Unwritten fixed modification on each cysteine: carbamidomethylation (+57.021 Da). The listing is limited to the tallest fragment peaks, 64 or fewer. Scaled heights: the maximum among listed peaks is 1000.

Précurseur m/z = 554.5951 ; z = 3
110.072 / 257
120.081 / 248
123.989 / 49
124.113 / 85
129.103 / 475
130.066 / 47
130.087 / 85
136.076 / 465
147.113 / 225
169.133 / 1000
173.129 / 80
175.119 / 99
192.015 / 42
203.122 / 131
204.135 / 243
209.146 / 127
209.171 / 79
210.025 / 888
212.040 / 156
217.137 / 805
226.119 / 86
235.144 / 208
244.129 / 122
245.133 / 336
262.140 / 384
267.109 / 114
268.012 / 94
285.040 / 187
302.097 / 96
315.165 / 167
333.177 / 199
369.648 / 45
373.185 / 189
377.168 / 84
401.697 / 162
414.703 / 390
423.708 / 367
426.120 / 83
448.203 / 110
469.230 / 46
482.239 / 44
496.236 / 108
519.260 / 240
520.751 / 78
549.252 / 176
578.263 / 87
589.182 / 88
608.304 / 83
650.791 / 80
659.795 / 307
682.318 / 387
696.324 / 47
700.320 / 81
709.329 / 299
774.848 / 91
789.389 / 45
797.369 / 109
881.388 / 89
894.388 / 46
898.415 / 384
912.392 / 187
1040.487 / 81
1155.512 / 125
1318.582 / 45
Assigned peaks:
  147.11 y(1) +K
  262.14 y(2) +D
  377.17 y(3) +D
  448.20 y(4) +A
  549.25 y(5) +T
  696.32 y(6) +F
  797.37 y(7) +T
  912.39 y(8) +D
  1040.49 y(9) +K
  520.75 y(9)++
  1155.51 y(10) +D
  578.26 y(10)++
  1318.58 y(11) +Y
  659.80 y(11)++
  709.33 y(12)++ +V
  774.85 y(13)++ +M
  245.13 b(2) +LM
  129.10 y(1)-H2O
  130.09 y(1)-NH3
  244.13 y(2)-H2O
  894.39 y(8)-H2O
  650.79 y(11)-H2O++
  700.32 y(12)-H2O++
  217.14 a(2)
  302.10 int(ADD)
  120.08 imm(F)
  136.08 imm(Y)
Assignment: LMVYDKDTFTADDK
How sure: confident, 99%
Competing matches: nothing close
Formula: C73H112N16O26S | Precursor mass error: -1.2 ppm | Share of listed intensity explained: 43% | Neutral mass: 1660.763 Da

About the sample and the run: This one is from Arabidopsis thaliana. Conditions of this sample: strain: Columbia-0; genotype: wild type. For digestion, trypsin was used. Mass spectrometer Q Exactive HF, fragmentation HCD.